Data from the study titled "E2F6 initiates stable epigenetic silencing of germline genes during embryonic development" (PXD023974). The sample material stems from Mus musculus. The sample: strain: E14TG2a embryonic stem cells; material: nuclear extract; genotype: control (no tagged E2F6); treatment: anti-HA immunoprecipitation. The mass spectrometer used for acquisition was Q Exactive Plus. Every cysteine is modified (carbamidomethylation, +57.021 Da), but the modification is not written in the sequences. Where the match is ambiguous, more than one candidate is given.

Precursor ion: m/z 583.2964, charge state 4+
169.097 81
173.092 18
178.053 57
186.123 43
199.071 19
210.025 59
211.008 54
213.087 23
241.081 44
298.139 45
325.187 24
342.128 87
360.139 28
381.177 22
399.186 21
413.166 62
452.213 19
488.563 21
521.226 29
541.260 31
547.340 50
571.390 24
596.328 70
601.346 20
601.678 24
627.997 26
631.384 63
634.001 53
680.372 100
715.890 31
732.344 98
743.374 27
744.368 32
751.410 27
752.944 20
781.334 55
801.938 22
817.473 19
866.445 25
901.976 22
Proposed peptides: unassigned
Measured neutral mass: 2329.156 Da